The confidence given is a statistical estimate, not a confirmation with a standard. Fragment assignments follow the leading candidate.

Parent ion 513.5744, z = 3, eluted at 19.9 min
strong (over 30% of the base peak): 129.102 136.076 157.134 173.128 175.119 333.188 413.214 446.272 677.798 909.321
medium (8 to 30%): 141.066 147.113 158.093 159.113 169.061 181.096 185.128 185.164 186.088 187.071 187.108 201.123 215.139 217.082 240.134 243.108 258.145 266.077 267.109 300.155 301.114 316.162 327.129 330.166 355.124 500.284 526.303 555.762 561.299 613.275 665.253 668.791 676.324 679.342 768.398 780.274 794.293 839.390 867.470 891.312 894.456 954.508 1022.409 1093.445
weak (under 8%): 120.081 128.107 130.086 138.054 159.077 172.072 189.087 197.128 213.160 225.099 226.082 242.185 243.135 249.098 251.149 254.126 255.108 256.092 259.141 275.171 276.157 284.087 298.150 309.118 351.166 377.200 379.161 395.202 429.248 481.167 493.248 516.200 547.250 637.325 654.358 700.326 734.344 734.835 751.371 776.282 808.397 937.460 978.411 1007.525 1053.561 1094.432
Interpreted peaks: y1 at 175.119; y3 at 333.188; y4 at 446.272; y5 at 561.299; y6 at 676.324; y7 at 839.390; y9++ at 555.762; y10++ at 613.275; y11++ at 677.798; y12++ at 734.344; b2 at 185.128; b6 at 700.326; b8 at 978.411; b9 at 1093.445; y1-NH3 at 158.093; y2-NH3 at 259.141; y3-NH3 at 316.162; y4-NH3 at 429.248; y9-NH3++ at 547.250; y11-H2O++ at 668.791; a2 at 157.134; immonium Y at 136.076
Likeliest peptide: ALEDRDYDDIGTR - firm
Modifications: none | Precursor error: +0.3 ppm | Bonds covered: 10 of 12 | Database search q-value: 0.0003 | Protein match: Uncharacterized protein (AA0117_g2692, A0A177DSR9) | Neutral mass: 1537.701 Da | Order not fixed by the main ion series: R5-D6, G11-T12

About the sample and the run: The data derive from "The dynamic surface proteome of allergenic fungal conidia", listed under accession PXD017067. Sample conditions: organism: Alternaria alternata; material: resting conidia. The digesting enzyme was trypsin. Measured on Q Exactive.